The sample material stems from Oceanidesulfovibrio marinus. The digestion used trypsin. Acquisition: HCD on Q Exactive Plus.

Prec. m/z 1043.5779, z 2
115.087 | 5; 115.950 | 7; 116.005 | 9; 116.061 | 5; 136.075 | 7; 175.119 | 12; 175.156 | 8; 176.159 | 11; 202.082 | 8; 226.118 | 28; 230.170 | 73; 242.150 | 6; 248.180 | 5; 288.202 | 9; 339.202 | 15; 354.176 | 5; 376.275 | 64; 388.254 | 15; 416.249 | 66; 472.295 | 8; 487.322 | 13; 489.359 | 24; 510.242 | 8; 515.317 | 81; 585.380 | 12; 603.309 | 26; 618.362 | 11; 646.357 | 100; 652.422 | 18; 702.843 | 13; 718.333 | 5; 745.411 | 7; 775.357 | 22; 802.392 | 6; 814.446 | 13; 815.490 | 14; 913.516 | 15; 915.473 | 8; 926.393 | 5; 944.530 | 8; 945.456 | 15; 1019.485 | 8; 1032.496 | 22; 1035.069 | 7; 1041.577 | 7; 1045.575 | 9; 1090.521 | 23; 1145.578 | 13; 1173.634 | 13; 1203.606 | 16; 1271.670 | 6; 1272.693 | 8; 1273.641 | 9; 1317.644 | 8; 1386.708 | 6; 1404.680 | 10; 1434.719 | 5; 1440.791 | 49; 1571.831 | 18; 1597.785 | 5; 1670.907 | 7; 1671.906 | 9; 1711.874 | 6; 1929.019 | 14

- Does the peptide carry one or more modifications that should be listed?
  Yes, report a TMT 6/10/11-plex tag on the N-terminus and a TMT 6/10/11-plex tag on K13.

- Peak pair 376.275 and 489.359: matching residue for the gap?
  Observed 113.084, residue mass 113.084, matched to leucine or isoleucine (L/I).

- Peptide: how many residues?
  It has 13 residues.

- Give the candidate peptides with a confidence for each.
  1. [TMT6plex]-WVMPAVQTEYYIK[TMT6plex]	0.99

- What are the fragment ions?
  {"Imm-Y": 136.075, "tag ion": 230.170, "y1": 376.275, "a1": 388.254, "b1": 416.249, "a2": 487.322, "y2": 489.359, "b2": 515.317, "a3": 618.362, "b3": 646.357, "y3": 652.422, "b5": 814.446, "y4": 815.490, "b6": 913.516, "y5": 944.530, "prec-NH3 2+": 1035.069, "b7": 1041.577, "y6": 1045.575, "y7": 1173.634, "b9": 1271.670, "y8": 1272.693, "b10": 1434.719, "y10": 1440.791, "y11": 1571.831, "b11": 1597.785, "y12": 1670.907, "y12 13C": 1671.906}

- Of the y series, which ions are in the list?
  y1, y2, y3, y4, y5, y6, y7, y8, y10, y11 and y12.

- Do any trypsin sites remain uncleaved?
  Zero.

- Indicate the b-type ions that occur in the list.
  b1, b2, b3, b5, b6, b7, b9, b10 and b11.